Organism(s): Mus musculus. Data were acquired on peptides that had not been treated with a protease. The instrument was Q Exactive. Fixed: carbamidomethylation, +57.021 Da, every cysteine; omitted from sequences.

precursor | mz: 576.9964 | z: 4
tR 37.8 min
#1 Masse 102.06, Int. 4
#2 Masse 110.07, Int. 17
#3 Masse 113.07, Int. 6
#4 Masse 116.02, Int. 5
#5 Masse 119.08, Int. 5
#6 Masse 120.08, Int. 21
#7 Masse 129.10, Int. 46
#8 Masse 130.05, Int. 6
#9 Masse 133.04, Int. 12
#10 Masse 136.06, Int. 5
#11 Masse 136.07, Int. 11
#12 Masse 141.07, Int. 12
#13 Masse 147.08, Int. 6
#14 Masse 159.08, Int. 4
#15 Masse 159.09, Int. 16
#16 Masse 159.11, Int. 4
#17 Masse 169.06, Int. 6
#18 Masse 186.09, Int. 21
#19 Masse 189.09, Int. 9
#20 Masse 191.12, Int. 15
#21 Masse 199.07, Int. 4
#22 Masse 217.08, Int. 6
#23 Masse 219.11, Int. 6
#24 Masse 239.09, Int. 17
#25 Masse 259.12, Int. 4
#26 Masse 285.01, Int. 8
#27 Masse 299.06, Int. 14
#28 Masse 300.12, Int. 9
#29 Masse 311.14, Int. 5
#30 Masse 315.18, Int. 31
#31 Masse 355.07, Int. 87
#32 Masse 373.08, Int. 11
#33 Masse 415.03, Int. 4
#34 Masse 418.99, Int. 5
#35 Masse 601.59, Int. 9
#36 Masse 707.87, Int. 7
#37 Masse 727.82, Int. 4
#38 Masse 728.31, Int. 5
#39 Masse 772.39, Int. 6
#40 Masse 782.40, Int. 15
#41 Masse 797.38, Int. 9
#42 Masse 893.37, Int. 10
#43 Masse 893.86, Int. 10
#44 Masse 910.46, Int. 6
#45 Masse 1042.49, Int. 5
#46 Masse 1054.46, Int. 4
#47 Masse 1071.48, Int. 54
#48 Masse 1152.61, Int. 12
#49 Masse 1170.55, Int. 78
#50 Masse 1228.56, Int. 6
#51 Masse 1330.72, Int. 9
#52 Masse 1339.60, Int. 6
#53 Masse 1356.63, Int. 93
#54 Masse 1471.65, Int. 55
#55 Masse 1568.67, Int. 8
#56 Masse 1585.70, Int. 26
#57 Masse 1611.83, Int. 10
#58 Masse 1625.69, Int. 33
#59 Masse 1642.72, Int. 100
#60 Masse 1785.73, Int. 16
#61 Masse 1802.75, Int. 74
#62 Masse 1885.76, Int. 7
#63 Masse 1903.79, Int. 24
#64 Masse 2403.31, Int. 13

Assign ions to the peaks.
- Imm-E, 102.06
- Imm-H, 110.07
- y1-NH3, 130.05
- Imm-C(cam), 133.04
- y1, 147.08
- Imm-W, 159.09
- b2-NH3, 169.06
- b2, 186.09
- internal-DT-CO, 189.09
- internal-DT-H2O, 199.07
- internal-DT, 217.08
- y13+++, 601.59
- y10-NH3++, 727.82
- y7-NH3, 1054.46
- y7, 1071.48
- y8, 1170.55
- y9-NH3, 1339.60
- y9, 1356.63
- y10, 1471.65
- y11-NH3, 1568.67
- y11, 1585.70
- y12-NH3, 1625.69
- y12, 1642.72
- y13-NH3, 1785.73
- y13, 1802.75
- y14, 1903.79

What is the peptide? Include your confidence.
1. NADTTCGNDWVCEHRWRQ (0.99)